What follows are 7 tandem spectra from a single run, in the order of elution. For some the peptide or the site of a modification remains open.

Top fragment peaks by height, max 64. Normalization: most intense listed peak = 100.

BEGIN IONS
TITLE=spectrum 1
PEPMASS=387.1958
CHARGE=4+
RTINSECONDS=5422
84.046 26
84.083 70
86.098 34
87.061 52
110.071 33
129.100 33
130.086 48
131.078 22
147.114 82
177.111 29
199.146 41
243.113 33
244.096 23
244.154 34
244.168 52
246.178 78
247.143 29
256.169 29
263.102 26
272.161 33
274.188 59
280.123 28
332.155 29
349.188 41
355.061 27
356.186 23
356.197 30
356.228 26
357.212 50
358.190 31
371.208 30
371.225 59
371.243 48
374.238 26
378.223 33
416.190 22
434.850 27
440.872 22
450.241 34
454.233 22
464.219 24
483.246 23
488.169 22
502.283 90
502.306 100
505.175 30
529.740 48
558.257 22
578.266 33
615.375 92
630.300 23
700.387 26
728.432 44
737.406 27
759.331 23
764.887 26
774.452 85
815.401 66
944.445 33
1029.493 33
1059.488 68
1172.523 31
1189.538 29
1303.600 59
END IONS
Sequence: [+57.0215]-KYTIHDENNQVK
Certainty: 0.70
Competing matches: other (0.30)
Annotated peaks:
86.098 L/I immonium
110.071 H immonium
130.086 y1-NH3
147.114 y1
246.178 y2
332.155 b2-NH3
349.188 b2
356.228 y3-H2O
357.212 y3-NH3
374.238 y3
450.241 b3
464.219 b7-NH3²⁺
529.740 b8²⁺
578.266 b9-NH3²⁺
700.387 b5
815.401 b6
944.445 b7
1172.523 b9

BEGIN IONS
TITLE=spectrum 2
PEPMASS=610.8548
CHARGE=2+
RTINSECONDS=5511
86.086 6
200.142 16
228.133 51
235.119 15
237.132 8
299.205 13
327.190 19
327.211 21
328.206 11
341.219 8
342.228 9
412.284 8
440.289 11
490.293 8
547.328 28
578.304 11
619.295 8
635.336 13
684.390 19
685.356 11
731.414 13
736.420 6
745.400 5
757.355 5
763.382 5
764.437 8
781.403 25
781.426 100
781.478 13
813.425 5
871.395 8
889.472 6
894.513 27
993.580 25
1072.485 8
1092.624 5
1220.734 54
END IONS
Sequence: GAVVLPH[+57.0215]GTGKK
Certainty: 0.65
Competing matches: GAVVLPHGTGK[+57.0215]K (0.10); other (0.25)
These differ only in where the modification sits.
Annotated peaks for the first candidate:
200.142 a3
228.133 b3
440.289 b5
490.293 y5
684.390 y6
731.414 b7
781.426 y7
889.472 b9
894.513 y8
993.580 y9
1092.624 y10

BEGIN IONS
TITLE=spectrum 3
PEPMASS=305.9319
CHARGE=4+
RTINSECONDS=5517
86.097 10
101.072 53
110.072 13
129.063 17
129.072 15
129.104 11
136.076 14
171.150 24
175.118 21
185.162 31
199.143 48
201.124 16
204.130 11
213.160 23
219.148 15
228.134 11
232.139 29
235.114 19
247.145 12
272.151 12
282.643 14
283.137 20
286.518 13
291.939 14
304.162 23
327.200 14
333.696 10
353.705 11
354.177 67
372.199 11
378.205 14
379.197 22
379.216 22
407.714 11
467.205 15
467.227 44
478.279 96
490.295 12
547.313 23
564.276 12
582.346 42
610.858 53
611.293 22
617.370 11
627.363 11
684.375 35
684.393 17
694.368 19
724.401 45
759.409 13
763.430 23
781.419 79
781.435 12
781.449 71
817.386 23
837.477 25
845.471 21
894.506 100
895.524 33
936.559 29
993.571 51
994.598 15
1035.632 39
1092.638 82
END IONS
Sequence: GAVVLPHGTGK[+57.0215]K
Certainty: 0.45
Competing matches: GAVVLPH[+57.0215]GTGKK (0.15); GAVVLPHGTGKK[+57.0215] (0.10); other (0.30)
These differ only in where the modification sits.
Annotated peaks for the first candidate:
86.097 L/I immonium
101.072 a2
110.072 H immonium
129.063 b2
228.134 b3
327.200 b4
490.295 y4
547.313 y5
582.346 y11²⁺
610.858 parent²⁺
684.375 y6
763.430 y7-H2O
781.435 y7
894.506 y8
993.571 y9
1092.638 y10

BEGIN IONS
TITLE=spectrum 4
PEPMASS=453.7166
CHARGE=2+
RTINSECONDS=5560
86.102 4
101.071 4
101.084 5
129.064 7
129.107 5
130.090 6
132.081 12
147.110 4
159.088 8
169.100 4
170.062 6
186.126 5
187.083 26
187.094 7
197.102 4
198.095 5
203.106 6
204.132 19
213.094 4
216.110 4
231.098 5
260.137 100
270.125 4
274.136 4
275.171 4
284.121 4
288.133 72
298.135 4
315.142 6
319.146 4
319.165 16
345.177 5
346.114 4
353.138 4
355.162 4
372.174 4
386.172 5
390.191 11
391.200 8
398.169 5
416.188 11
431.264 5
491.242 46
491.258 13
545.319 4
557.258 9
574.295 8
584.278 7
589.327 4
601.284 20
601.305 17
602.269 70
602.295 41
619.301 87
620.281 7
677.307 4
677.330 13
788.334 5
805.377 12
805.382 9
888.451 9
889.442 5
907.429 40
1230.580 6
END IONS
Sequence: TWQTADK[+57.0215]
Certainty: 0.70
Competing matches: other (0.30)
Annotated peaks:
101.071 Q immonium
159.088 W immonium
204.132 y1
260.137 a2
270.125 b2-H2O
288.133 b2
315.142 internal WQ
319.165 y2
390.191 y3
416.188 b3
491.242 y4
601.284 y5-H2O
602.269 y5-NH3
619.301 y5
805.382 y6

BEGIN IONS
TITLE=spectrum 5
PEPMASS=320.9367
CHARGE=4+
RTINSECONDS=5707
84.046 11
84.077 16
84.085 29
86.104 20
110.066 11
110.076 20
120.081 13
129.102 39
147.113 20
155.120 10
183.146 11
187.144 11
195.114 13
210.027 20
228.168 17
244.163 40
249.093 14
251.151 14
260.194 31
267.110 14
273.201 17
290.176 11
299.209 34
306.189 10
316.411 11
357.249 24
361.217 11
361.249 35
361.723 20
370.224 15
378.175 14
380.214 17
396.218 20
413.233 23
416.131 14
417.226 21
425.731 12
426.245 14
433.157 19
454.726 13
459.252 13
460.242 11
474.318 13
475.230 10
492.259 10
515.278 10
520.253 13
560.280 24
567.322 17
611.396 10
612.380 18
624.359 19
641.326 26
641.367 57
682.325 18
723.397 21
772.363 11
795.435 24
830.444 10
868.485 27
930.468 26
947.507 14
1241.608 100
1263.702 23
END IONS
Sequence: KVANEQHITLK
Certainty: 0.75
Competing matches: other (0.25)
Annotated peaks:
129.102 y1-H2O
147.113 y1
228.168 b2
260.194 y2
299.209 b3
361.217 y6-H2O²⁺
361.249 y3
370.224 y6²⁺
396.218 b4-NH3
611.396 y5
868.485 y7

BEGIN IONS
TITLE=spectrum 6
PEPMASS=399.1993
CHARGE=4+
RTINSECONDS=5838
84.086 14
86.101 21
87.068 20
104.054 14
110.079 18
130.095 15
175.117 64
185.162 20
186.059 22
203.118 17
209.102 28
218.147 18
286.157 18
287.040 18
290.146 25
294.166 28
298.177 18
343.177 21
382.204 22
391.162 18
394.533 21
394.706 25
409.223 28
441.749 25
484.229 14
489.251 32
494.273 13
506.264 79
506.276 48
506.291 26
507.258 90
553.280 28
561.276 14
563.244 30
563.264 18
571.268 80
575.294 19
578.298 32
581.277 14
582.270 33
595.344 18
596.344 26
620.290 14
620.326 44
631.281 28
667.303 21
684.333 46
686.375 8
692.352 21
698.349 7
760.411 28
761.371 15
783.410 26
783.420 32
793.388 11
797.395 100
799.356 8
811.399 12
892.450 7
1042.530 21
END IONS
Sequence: RHEGTMVVISH[+57.0215]DR
Certainty: 0.75
Competing matches: other (0.25)
Annotated peaks:
104.054 M immonium
175.117 y1
290.146 y2
294.166 b2
394.706 parent-H2O⁴⁺
441.749 y7²⁺
484.229 y3
494.273 internal VISH[+57.0215]
507.258 y8²⁺
553.280 a5
563.264 b5-H2O
571.268 y4
581.277 b5
667.303 y5-NH3
684.333 y5
783.410 y6
793.388 b7-H2O
797.395 parent²⁺
811.399 b7
892.450 b8-H2O

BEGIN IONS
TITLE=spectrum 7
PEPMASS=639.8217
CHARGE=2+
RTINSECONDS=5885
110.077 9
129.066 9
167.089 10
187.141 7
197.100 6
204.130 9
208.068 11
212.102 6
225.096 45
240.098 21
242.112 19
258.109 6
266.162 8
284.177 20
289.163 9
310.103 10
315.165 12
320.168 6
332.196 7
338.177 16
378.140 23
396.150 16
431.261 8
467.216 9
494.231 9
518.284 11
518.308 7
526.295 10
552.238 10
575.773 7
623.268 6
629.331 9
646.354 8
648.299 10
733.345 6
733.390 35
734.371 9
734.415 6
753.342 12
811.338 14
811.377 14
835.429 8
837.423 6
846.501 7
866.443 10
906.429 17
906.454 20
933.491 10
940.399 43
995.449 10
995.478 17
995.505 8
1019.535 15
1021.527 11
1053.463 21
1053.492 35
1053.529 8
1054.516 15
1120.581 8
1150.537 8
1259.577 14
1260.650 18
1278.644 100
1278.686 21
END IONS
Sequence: GTTIAH[+57.0215]DIEHK
Certainty: 0.30
Competing matches: GTTIAHD[+57.0215]IEHK (0.05); other (0.65)
These differ only in where the modification sits.
Annotated peaks for the first candidate:
242.112 b3-H2O
266.162 y2-H2O
284.177 y2
526.295 y4
753.342 b7
866.443 b8
906.454 y7
995.478 b9
1019.535 y8
1120.581 y9
1278.644 parent

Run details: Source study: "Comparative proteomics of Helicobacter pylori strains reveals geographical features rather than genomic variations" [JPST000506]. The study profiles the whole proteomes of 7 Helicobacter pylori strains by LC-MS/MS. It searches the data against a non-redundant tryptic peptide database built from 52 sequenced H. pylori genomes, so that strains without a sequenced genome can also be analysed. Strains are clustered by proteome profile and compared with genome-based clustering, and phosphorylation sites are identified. Sample details: organism: Helicobacter pylori. Digestion: trypsin.